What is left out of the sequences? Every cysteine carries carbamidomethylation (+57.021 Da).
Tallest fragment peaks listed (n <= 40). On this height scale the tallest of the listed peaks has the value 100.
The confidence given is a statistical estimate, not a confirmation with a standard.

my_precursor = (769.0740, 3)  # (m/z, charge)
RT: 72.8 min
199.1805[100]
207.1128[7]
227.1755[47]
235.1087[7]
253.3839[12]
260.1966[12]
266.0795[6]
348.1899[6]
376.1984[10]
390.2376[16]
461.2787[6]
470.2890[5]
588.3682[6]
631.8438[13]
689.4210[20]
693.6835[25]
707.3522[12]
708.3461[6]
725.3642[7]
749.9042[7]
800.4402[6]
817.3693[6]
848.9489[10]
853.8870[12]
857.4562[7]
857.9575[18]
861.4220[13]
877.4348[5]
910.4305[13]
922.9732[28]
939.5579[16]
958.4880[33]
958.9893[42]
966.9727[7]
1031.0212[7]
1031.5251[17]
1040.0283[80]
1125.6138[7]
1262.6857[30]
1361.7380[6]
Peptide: LIYAMNTHVHADHITGTGLLK (prob. 99%)
Modifications: none; Formula: C103H165N29O29S; Error: -2.0 ppm; Explained intensity: 83%; Backbone bonds with an ion: 14 of 20; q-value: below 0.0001; Taxon: Nematostella vectensis
Matched peaks: a2 (199.1805), y19++ (1040.0283), b2 (227.1755), y18++ isotope (958.9893), y18++ (958.4880), y12 (1262.6857), y17++ (922.9732), y19+++ (693.6835), y7 (689.4210), y19-NH3++ (1031.5251), y9 (939.5579), b3 (390.2376), y12++ (631.8438), y2 (260.1966), y16-NH3++ (848.9489), y19-H2O++ (1031.0212), internal YA-CO (207.1128), y16++ (857.4562), internal YA (235.1087), b18++ (966.9727), y11 (1125.6138), y14++ (749.9042), y6 (588.3682), b4 (461.2787), internal IYA (348.1899), y15++ (800.4402), y13 (1361.7380), y9++ (470.2890)

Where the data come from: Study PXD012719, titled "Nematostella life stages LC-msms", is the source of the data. The sample comes from Nematostella vectensis. Digestion protease: trypsin. The fragmentation method was HCD, and the measurements were made on Q Exactive.